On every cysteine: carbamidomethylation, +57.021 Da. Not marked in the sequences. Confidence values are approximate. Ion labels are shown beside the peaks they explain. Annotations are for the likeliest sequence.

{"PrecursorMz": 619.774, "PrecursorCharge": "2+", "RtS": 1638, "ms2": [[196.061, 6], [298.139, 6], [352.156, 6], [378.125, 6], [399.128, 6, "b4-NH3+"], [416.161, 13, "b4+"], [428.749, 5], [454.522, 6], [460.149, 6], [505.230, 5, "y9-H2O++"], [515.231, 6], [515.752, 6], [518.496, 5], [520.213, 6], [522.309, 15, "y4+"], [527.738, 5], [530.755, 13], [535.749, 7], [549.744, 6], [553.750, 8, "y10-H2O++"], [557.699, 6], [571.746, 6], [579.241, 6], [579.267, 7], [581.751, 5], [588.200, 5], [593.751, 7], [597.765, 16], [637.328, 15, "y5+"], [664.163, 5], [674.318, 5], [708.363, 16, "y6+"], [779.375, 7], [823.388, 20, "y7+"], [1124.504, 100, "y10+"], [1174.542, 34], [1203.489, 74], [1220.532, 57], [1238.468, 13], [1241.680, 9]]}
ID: NPGM[+15.9949]DADLFSR
Assignment confidence: 99%
Mods: oxidation on M4 | Molecular formula: C51H79N15O19S | Theoretical neutral mass: 1237.5397 Da | Explained intensity: 36% | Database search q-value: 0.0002 | Organism: Caulobacter vibrioides | Neutral mass: 1237.533 Da | Order not shown by the fragments: P2-M4, L8-R11

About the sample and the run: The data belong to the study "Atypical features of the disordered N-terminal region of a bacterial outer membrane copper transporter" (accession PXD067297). Sample from Caulobacter vibrioides NA1000. The sample: strain: NA1000; medium: PYE. Protein digestion was performed with trypsin. The measurements were made on timsTOF Pro.